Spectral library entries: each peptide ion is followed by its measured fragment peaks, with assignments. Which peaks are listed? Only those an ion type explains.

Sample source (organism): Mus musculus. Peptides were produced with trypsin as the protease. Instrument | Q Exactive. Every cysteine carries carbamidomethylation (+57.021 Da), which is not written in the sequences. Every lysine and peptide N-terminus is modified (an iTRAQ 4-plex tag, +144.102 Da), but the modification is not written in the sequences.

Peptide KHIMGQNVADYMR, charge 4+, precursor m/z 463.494
101.071 : 7 <immonium Q>; 104.053 : 9 <immonium M>; 110.071 : 48 <immonium H>; 136.076 : 69 <immonium Y>; 145.108 : 48 <cleaved tag>; 158.092 : 20 <y1-NH3>; 175.119 : 70 <y1>; 209.156 : 30 <b1++>;
223.155 : 6 <b3+++>; 251.103 : 19 <internal-DY-CO>; 277.686 : 46 <b2++>; 279.098 : 10 <internal-DY>; 289.133 : 23 <y2-NH3>; 300.130 : 6 <internal-GQN>; 306.160 : 13 <y2>; 334.228 : 66 <b3++>;
350.134 : 12 <internal-ADY>; 399.748 : 42 <b4++>; 417.306 : 12 <b1>; 428.260 : 29 <b5++>; 452.196 : 9 <y3-NH3>; 469.223 : 88 <y3>; 492.289 : 62 <b6++>; 540.798 : 11 <b7-NH3++>;
549.311 : 73 <b7++>; 554.365 : 39 <b2>; 567.224 : 10 <y4-NH3>; 584.250 : 68 <y4>; 655.287 : 100 <y5>; 667.451 : 12 <b3>; 780.482 : 11 <b4-H2O>; 798.493 : 6 <b4>;
855.511 : 7 <b5>
P(correct): 99%

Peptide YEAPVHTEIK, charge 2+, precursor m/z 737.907
110.071 : 47 <immonium H>; 136.075 : 9 <immonium Y>; 145.108 : 41 <cleaved tag>; 231.097 : 6 <internal-TE>; 237.134 : 8 <internal-VH>; 239.114 : 13 <internal-HT>; 280.178 : 13 <a1>; 291.214 : 100 <y1>;
308.173 : 31 <b1>; 334.186 : 11 <internal-PVH>; 338.180 : 4 <internal-VHT>; 350.144 : 5 <internal-HTE-H2O>; 368.156 : 12 <internal-HTE>; 377.223 : 9 <y5-H2O++>; 386.227 : 8 <y5++>; 404.298 : 53 <y2>;
409.220 : 16 <a2>; 421.219 : 5 <b6++>; 435.234 : 9 <internal-PVHT>; 437.215 : 50 <b2>; 462.739 : 7 <b7-H2O++>; 480.258 : 8 <a3>; 481.242 : 9 <internal-HTEI>; 490.242 : 3 <b3-H2O>;
508.252 : 66 <b3>; 515.331 : 15 <y3-H2O>; 527.259 : 4 <b8-H2O++>; 533.342 : 26 <y3>; 536.270 : 4 <b8++>; 564.276 : 18 <internal-PVHTE>; 605.306 : 19 <b4>; 616.379 : 5 <y4-H2O>;
634.389 : 61 <y4>; 676.381 : 8 <a5>; 677.361 : 10 <internal-PVHTEI>; 704.374 : 27 <b5>; 728.911 : 3 <prec-H2O++>; 753.438 : 17 <y5-H2O>; 771.449 : 42 <y5>; 813.442 : 6 <a6>;
841.431 : 7 <b6>; 870.515 : 10 <y6>; 949.556 : 10 <y7-H2O>; 967.570 : 46 <y7>; 1038.603 : 17 <y8>; 1149.635 : 3 <y9-H2O>; 1167.645 : 6 <y9>
P(correct): 99%

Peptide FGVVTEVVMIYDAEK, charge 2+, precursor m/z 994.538
120.081 : 36 <immonium F>; 136.076 : 53 <immonium Y>; 145.108 : 54 <cleaved tag>; 199.145 : 9 <internal-VV>; 291.214 : 100 <y1>; 292.177 : 17 <b1>; 330.165 : 14 <internal-VTE>; 349.199 : 25 <b2>;
402.245 : 11 <y2-H2O>; 420.275 : 58 <a3>; 448.267 : 98 <b3>; 491.296 : 56 <y3>; 547.337 : 29 <b4>; 606.323 : 18 <y4>; 648.387 : 11 <b5>; 769.383 : 18 <y5>;
777.427 : 29 <b6>; 876.497 : 16 <b7>; 1013.507 : 12 <y7>
P(correct): 99%

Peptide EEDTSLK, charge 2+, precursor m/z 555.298
145.108 : 26 <cleaved tag>; 246.156 : 27 <a1>; 274.152 : 27 <b1>; 274.188 : 1 <y1-NH3>; 291.215 : 100 <y1>; 375.200 : 7 <a2>; 403.195 : 18 <b2>; 404.299 : 34 <y2>;
473.321 : 3 <y3-H2O>; 491.331 : 26 <y3>; 500.207 : 3 <b3-H2O>; 518.222 : 56 <b3>; 546.295 : 14 <prec-H2O++>; 574.369 : 5 <y4-H2O>; 591.272 : 1 <a4>; 592.379 : 54 <y4>;
601.259 : 8 <b4-H2O>; 619.269 : 8 <b4>; 688.291 : 14 <b5-H2O>; 689.393 : 3 <y5-H2O>; 690.385 : 2 <y5-NH3>; 706.302 : 11 <b5>; 707.406 : 21 <y5>; 791.392 : 2 <a6>;
801.376 : 6 <b6-H2O>; 818.439 : 8 <y6-H2O>; 819.386 : 3 <b6>; 836.449 : 27 <y6>
P(correct): 99%